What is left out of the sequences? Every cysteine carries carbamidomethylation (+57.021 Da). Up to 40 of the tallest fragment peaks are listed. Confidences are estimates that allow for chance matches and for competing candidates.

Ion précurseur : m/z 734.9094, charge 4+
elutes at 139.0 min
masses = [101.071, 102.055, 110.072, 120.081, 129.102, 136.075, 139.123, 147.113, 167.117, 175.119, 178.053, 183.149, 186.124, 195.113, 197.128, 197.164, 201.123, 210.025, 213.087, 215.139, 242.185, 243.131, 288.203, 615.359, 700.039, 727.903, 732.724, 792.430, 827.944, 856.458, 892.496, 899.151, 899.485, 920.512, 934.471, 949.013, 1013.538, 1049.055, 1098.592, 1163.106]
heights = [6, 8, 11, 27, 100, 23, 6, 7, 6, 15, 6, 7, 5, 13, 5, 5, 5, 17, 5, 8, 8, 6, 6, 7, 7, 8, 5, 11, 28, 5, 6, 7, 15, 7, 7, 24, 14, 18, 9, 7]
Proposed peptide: KLKELEVAEGGKAELERLQAEAQQLR
Posterior probability: 0.99
Other possibilities: none close
Modified residues: none
Formula: C126H218N38O42
Theoretical neutral mass: 2935.6091 Da
Precursor error: -0.2 ppm
Share of listed intensity explained: 42%
Source protein: Hsp90 co-chaperone Cdc37 (CDC37, Q16543)
Residues: 67-92
Species: Homo sapiens
Observed mass: 2935.608 Da
Residues the ladder does not order: K1-L2, E4-L5, G11-K12, L15-E21, A22-Q24
Explained peaks:
175.119,y1
288.203,y2
615.359,y5
727.903,y12++
792.430,y13++
827.944,y14++
920.512,y16++
949.013,y17++
1013.538,y18++
1049.055,y19++
1098.592,y20++
732.724,y20+++
1163.106,y21++
856.458,y23+++
899.151,y24+++
242.185,b2
101.071,imm. Q
102.055,imm. E
899.485,y24+++ iso1

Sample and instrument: Sample from Homo sapiens. The study maps proteome changes in primary human peripheral blood mononuclear cells after inflammatory stimulation and after additional treatment with the anti-inflammatory drug dexamethasone. This dataset holds only the cytoplasmic protein fractions of stimulated, dexamethasone-treated cells from three donors, each measured in several runs. Conditions of this sample: material: peripheral blood mononuclear cells; treatment: inflammatory stimulation plus dexamethasone; extract: cytoplasmic proteins. Protease used: trypsin. Fragmented by HCD.